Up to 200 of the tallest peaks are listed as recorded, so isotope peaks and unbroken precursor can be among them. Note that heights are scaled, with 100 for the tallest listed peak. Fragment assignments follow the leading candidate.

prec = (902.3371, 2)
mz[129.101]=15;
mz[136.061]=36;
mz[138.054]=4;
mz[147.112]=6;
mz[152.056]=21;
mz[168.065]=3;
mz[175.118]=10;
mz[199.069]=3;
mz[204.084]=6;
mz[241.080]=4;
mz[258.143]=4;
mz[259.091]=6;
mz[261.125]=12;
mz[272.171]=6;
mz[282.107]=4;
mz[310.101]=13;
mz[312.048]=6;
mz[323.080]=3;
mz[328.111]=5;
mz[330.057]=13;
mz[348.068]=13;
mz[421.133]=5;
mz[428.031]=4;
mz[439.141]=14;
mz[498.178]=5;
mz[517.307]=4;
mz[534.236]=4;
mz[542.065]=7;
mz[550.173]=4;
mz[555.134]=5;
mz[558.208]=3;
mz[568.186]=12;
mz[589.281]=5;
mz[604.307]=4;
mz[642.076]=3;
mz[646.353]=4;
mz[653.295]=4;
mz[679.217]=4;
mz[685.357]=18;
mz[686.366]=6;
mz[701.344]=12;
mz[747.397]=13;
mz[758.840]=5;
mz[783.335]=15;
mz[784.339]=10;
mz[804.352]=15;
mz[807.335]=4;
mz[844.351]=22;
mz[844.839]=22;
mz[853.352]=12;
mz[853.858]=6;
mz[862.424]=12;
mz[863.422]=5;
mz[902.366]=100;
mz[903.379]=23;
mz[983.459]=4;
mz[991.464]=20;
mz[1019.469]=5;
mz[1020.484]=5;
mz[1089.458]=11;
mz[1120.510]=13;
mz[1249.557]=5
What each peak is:
147.112 → y1
517.307 → y4
646.353 → y5
747.397 → y6
862.424 → y7
991.464 → y8
1120.510 → y9
1249.557 → y10
555.134 → b4
129.101 → y1-18
199.069 → b2-98
328.111 → b3-98
853.352 → precursor-98^2
853.858 → precursor-98^2+i
863.422 → y7+i
Peptide: ES[+79.9663]EEEEEDTEQNKK
Match confidence: fairly confident, 90%
Mods: phosphorylation on S2; Molecular formula: C67H107N18O38P; Calculated monoisotopic mass: 1802.6731 Da; Explained intensity: 20%; From protein: Nucleolar and coiled-body phosphoprotein 1 (Nolc1, P41777); Protein's organism: Rattus norvegicus; Neutral mass: 1802.660 Da; Order not fixed by the main ion series: E1-E4, Q11-K13

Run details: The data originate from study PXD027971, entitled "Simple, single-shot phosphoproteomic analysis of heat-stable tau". Organisms in this study: Macaca mulatta and Rattus norvegicus. The proteins had been digested by trypsin. The mass spectrometer was Q Exactive.